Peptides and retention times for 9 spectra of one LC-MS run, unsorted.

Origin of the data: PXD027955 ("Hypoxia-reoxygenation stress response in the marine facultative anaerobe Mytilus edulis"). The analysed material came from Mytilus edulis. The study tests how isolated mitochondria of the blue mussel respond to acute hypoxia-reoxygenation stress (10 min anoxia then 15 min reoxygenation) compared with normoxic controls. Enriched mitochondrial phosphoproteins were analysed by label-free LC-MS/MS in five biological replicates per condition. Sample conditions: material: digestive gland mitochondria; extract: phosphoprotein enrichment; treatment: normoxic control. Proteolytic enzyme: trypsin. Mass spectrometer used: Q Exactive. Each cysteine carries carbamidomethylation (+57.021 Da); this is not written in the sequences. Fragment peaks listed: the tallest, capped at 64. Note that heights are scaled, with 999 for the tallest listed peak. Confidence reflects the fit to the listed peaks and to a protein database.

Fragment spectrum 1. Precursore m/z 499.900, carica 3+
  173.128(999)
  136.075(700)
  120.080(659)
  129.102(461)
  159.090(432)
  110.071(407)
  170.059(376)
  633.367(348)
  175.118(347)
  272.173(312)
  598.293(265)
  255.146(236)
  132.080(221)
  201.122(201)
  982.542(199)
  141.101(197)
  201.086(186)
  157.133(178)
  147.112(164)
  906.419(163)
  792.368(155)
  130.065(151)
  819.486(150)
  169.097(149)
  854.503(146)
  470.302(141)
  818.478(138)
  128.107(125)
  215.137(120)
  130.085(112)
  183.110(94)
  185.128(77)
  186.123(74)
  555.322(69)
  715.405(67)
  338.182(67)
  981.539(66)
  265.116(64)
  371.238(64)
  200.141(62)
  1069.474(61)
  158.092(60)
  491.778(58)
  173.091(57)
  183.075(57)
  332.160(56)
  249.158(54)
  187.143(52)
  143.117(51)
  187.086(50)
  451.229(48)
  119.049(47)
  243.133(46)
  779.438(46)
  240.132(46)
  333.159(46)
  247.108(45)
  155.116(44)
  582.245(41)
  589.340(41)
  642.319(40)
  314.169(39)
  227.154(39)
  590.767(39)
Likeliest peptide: WIEYNGHFFER
Assignment confidence: 99%
Peaks accounted for: {"imm H": 110.07, "imm F": 120.08, "imm Y": 136.08, "y1-NH3": 158.09, "imm W": 159.09, "y1": 175.12, "a2": 272.17, "y3": 451.23, "y9-H2O(2+)": 590.77, "y4": 598.29, "y6": 792.37, "y7": 906.42, "y8": 1069.47}
Eluted at 86.0 min

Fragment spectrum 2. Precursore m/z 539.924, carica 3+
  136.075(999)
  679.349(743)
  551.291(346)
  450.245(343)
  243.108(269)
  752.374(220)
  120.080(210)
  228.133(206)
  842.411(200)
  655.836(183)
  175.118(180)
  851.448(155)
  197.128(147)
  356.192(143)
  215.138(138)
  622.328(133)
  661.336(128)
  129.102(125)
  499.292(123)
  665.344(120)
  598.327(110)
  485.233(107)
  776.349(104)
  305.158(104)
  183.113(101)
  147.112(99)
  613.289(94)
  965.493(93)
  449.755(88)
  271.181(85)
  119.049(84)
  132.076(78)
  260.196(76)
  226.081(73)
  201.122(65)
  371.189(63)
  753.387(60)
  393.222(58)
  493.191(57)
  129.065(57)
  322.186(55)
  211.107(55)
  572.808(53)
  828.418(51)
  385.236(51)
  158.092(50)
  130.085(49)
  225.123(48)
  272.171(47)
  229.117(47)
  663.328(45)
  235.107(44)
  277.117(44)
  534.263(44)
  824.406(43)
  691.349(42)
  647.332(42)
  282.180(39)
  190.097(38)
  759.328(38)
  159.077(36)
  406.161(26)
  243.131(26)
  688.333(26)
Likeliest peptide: NQIEQYYGATGAFR
Assignment confidence: 90%
Peaks accounted for: {"imm F": 120.08, "int(GA)": 129.07, "imm Y": 136.08, "y1-NH3": 158.09, "int(TG)": 159.08, "y1": 175.12, "int(IE-CO)": 215.14, "int(IE-H2O)": 225.12, "b2-NH3": 226.08, "b2": 243.11, "int(IE)": 243.13, "y2-NH3": 305.16, "y2": 322.19, "b3": 356.19, "int(QIE)": 371.19, "y3": 393.22, "y4": 450.25, "b4": 485.23, "y5-NH3": 534.26, "y5": 551.29, "b5": 613.29, "y6": 622.33, "y7-H2O": 661.34, "y7": 679.35, "y12(2+)": 688.33, "b6-NH3": 759.33, "b6": 776.35, "y8-H2O": 824.41, "y8": 842.41}
Eluted at 83.2 min

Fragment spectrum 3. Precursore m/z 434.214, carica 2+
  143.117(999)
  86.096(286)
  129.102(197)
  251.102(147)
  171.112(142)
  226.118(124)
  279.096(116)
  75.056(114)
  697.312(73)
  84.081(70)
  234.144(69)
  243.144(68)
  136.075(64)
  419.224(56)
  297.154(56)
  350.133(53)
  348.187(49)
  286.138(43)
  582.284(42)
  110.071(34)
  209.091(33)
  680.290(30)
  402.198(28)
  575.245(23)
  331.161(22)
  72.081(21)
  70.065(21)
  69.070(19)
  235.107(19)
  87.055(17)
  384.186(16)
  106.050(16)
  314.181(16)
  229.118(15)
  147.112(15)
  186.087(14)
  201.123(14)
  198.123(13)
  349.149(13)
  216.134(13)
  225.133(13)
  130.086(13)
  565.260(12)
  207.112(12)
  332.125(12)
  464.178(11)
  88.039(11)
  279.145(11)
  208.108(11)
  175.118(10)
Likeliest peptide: GIDYANKS
Assignment confidence: 99%
Peaks accounted for: {"imm K-NH3": 84.08, "imm L/I": 86.10, "imm N": 87.06, "y1-H2O": 88.04, "y1": 106.05, "imm Y": 136.08, "a2": 143.12, "b2": 171.11, "int(AN)": 186.09, "int(ID-CO)": 201.12, "int(YA-CO)": 207.11, "y2-H2O": 216.13, "int(ID)": 229.12, "y2": 234.14, "int(YA)": 235.11, "int(NK)": 243.14, "int(DY-CO)": 251.10, "int(DY)": 279.10, "b3": 286.14, "int(ANK)": 314.18, "y3-NH3": 331.16, "y3": 348.19, "int(YAN)": 349.15, "int(DYA)": 350.13, "y4-NH3": 402.20, "y4": 419.22, "int(DYAN)": 464.18, "y5-NH3": 565.26, "y5": 582.28, "y6-NH3": 680.29, "y6": 697.31}
Eluted at 24.6 min

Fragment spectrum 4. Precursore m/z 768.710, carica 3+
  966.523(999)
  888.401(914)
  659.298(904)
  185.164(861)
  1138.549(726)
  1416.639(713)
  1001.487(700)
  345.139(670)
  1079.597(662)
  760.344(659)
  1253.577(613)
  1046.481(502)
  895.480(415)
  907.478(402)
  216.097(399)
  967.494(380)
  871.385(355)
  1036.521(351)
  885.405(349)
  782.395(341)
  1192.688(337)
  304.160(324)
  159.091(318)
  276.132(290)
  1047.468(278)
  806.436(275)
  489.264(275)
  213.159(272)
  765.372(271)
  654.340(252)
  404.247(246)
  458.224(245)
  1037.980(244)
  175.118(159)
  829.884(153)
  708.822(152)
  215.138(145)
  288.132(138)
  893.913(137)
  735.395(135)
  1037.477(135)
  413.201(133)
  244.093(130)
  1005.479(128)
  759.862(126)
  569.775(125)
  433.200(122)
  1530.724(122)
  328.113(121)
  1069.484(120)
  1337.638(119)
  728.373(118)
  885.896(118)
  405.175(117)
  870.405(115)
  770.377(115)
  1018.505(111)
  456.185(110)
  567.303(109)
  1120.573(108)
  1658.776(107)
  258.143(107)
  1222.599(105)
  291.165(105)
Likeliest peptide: VLGTFQEIYDHIQTPEEER
Assignment confidence: 99%
Peaks accounted for: {"y1": 175.12, "a2": 185.16, "b2": 213.16, "int(FQ)": 276.13, "y2": 304.16, "int(FQE)": 405.18, "y3": 433.20, "y9(2+)": 569.78, "y5": 659.30, "y11(2+)": 708.82, "y6": 760.34, "y13(2+)": 829.88, "y7-NH3": 871.39, "y14-NH3(2+)": 885.41, "y7": 888.40, "y14(2+)": 893.91, "y8": 1001.49, "y17-H2O(2+)": 1037.48, "y17-H2O(2+) M+1": 1037.98, "y17(2+)": 1046.48, "y9": 1138.55, "y10": 1253.58, "y11": 1416.64, "y13": 1658.78}
Eluted at 112.4 min

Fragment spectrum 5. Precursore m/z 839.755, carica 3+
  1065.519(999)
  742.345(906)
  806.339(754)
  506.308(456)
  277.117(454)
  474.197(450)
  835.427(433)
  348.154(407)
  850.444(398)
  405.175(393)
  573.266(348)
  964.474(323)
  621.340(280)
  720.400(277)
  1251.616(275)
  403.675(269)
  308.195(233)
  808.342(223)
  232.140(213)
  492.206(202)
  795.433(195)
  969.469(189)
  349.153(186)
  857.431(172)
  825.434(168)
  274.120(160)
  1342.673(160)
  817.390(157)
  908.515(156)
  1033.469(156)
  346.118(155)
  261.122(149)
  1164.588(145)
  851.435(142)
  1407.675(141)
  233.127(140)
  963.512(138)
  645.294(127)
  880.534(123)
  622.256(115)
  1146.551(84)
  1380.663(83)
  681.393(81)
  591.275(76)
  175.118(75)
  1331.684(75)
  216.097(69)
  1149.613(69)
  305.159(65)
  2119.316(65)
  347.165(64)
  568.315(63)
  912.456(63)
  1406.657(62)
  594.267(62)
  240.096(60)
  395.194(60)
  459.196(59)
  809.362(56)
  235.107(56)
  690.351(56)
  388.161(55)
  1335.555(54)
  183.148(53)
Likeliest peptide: [Acetyl]-AYAGSVVNPPLPYIGGIPGGM[Oxidation]TDGR
Assignment confidence: 99%
Peaks accounted for: {"y1": 175.12, "y4-NH3(2+)": 216.10, "y2": 232.14, "b2": 277.12, "int(PPL)": 308.20, "y3": 347.17, "b3": 348.15, "y8(2+)": 403.68, "b4": 405.18, "b5-H2O": 474.20, "b5": 492.21, "int(PPLPY)": 568.32, "b6-H2O": 573.27, "b6": 591.28, "y7-CH4SO": 645.29, "int(PPLPYI)": 681.39, "y8-CH4SO": 742.35, "y8": 806.34, "y17-CH4SO(2+)": 825.43, "y17(2+)": 857.43, "y11-CH4SO": 969.47, "y11": 1033.47, "y12": 1146.55, "y14-CH4SO": 1342.67, "y14": 1406.66}
Eluted at 142.7 min

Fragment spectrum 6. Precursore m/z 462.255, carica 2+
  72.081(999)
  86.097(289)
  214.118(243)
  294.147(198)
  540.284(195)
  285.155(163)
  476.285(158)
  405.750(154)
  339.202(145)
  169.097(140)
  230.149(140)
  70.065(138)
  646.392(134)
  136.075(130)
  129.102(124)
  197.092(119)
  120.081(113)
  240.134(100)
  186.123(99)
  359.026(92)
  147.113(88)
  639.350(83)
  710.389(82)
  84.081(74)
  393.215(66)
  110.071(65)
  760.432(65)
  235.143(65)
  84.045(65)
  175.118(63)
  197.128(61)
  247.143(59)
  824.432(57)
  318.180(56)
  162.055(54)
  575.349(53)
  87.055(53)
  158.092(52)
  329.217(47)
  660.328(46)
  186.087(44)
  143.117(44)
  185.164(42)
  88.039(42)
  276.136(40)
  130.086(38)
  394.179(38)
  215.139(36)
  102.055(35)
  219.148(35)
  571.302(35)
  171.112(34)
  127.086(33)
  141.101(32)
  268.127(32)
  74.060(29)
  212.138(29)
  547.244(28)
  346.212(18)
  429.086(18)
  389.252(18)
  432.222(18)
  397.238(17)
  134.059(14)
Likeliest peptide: VNAVFVM[Oxidation]K
Assignment confidence: 99%
Peaks accounted for: {"imm V": 72.08, "imm K-NH3": 84.08, "imm N": 87.06, "imm F": 120.08, "y1-H2O": 129.10, "y1-NH3": 130.09, "int(AV-CO)": 143.12, "y1": 147.11, "int(NA-CO)": 158.09, "int(AV)": 171.11, "int(NA)": 186.09, "a2": 186.12, "b2-NH3": 197.09, "b2": 214.12, "int(VF-CO)": 219.15, "y2-CH4SO": 230.15, "int(VF)": 247.14, "b3-NH3": 268.13, "y2-H2O": 276.14, "b3": 285.16, "y2": 294.15, "int(AVF)": 318.18, "y3-CH4SO": 329.22, "int(VFV)": 346.21, "y3": 393.22, "int(FVM[Oxidation])": 394.18, "int(NAVF)": 432.22, "y4-CH4SO": 476.29, "y4": 540.28, "y5": 639.35, "y6-CH4SO": 646.39, "y6": 710.39, "y7-CH4SO": 760.43, "y7": 824.43}
Eluted at 43.9 min

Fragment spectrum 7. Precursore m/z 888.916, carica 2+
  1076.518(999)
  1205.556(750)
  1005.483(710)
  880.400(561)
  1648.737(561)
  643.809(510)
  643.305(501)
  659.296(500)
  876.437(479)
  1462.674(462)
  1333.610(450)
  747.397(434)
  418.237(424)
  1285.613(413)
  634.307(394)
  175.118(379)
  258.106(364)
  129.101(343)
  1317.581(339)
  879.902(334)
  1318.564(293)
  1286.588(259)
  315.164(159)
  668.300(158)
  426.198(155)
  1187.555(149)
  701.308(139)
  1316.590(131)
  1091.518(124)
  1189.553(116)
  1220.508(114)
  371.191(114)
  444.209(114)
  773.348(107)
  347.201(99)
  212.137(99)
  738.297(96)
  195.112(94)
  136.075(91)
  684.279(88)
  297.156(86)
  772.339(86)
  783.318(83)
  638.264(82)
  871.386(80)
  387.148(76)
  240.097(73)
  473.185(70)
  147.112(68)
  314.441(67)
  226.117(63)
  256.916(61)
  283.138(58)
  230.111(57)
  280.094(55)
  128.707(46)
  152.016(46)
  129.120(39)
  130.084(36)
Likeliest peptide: KGEEQEAEELSEAATR
Assignment confidence: 99%
Peaks accounted for: {"y1": 175.12, "int(EQ-CO)": 230.11, "int(EQ-H2O)": 240.10, "int(EQ)": 258.11, "b3-H2O": 297.16, "b3": 315.16, "y3": 347.20, "int(EEQ)": 387.15, "y4": 418.24, "b4-H2O": 426.20, "b4": 444.21, "y6": 634.31, "b6-NH3": 684.28, "b6": 701.31, "y7": 747.40, "b7": 772.34, "y8": 876.44, "precursor-H2O(2+)": 879.90, "precursor-NH3(2+)": 880.40, "y9": 1005.48, "y10": 1076.52, "y11-H2O": 1187.56, "y11": 1205.56, "y12-NH3": 1316.59, "y12": 1333.61, "y13": 1462.67, "y15": 1648.74}
Eluted at 65.4 min

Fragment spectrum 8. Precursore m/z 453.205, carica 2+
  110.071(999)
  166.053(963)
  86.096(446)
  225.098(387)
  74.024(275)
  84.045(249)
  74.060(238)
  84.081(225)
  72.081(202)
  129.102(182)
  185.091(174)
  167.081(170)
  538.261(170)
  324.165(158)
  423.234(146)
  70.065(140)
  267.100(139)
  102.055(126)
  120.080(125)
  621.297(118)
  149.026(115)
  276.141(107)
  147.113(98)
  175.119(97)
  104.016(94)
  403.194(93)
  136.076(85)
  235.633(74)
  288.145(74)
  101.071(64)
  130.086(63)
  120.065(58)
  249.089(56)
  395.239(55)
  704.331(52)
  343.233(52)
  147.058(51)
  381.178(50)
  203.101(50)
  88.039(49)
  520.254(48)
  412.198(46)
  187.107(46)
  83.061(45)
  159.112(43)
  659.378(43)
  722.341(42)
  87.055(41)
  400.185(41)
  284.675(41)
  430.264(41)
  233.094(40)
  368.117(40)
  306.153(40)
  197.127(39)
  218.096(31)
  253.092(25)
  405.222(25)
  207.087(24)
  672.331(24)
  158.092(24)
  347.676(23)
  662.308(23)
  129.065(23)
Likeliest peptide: HSVVDTTM[Oxidation]
Assignment confidence: 99%
Peaks accounted for: {"imm V": 72.08, "imm T": 74.06, "imm D": 88.04, "y1-CH4SO": 102.06, "imm H": 110.07, "int(SV-CO)": 159.11, "y1": 166.05, "int(SV)": 187.11, "y2-CH4SO": 203.10, "b2-H2O": 207.09, "b2": 225.10, "y2-H2O": 249.09, "y2": 267.10, "b3-H2O": 306.15, "b3": 324.17, "a4": 395.24, "b4-H2O": 405.22, "b4": 423.23, "b5-H2O": 520.25, "b5": 538.26, "b6-H2O": 621.30, "b7-H2O": 722.34}
Eluted at 22.6 min

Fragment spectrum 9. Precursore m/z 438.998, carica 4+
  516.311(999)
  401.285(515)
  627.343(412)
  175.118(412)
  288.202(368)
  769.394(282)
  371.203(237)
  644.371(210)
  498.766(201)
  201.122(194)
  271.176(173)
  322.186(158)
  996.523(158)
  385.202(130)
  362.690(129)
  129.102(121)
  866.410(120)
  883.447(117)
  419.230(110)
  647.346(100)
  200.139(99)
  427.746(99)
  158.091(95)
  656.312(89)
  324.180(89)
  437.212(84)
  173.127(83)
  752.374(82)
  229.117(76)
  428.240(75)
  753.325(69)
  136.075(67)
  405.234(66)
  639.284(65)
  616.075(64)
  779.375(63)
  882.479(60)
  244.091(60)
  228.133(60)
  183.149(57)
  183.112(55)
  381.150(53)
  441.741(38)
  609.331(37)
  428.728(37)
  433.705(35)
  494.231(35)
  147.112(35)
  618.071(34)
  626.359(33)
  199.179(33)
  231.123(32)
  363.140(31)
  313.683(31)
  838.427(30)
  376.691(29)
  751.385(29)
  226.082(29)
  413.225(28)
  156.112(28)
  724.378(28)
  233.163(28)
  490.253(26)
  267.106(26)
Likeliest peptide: FKHENIINIQDILR
Assignment confidence: 98%
Peaks accounted for: {"y1-NH3": 158.09, "y1": 175.12, "int(NI-CO)": 200.14, "int(DI-CO)": 201.12, "int(EN-H2O)": 226.08, "int(NI)": 228.13, "int(DI)": 229.12, "int(EN)": 244.09, "int(HE)": 267.11, "y2-NH3": 271.18, "y2": 288.20, "y5-H2O(2+)": 313.68, "int(HEN-H2O)": 363.14, "b6-NH3(2+)": 376.69, "int(HEN)": 381.15, "b6(2+)": 385.20, "y3": 401.29, "b3": 413.23, "b7(2+)": 441.74, "b8-NH3(2+)": 490.25, "int(HENI)": 494.23, "b8(2+)": 498.77, "y4": 516.31, "y5-H2O": 626.36, "y5-NH3": 627.34, "b5-NH3": 639.28, "y5": 644.37, "b5": 656.31, "b12-H2O(2+)": 724.38, "b6-H2O": 751.39, "b6-NH3": 752.37, "b6": 769.39, "b7": 882.48, "b8": 996.52}
Eluted at 92.3 min